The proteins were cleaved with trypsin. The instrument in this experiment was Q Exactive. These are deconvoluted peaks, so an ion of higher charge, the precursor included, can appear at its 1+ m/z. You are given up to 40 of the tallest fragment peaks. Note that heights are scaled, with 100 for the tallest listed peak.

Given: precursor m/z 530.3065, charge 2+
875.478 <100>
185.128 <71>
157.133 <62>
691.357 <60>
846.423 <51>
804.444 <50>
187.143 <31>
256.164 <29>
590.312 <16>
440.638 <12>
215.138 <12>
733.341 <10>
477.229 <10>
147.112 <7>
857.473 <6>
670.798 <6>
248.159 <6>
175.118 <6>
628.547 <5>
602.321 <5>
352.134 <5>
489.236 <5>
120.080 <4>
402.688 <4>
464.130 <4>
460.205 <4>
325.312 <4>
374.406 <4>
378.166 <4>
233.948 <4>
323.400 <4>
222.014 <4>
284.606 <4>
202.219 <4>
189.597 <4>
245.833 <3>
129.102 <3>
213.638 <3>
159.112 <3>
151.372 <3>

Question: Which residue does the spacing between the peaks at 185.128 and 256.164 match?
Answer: The gap comes to 71.036. The residue that fits is alanine (A), residue mass 71.037.

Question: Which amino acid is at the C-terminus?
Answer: Lysine, K.

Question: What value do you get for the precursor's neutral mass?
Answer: Neutral mass = 2 × (m/z − 1.00728) = 1058.598 Da.

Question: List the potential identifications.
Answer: ALALTLNDTK
Certainty: 99%

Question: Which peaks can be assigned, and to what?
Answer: y1-H2O (129.102), y1 (147.112), a2 (157.133), b2 (185.128), int LT-CO (187.143), int LT (215.138), y2 (248.159), b3 (256.164), y4-NH3 (460.205), y4 (477.229), y5 (590.312), y6 (691.357), y7 (804.444), y8-H2O (857.473), y8 (875.478)

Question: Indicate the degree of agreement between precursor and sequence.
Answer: Theoretical m/z = 530.3059, thus error = +1.2 ppm.

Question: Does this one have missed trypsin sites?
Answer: None present.

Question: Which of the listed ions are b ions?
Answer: b2 and b3.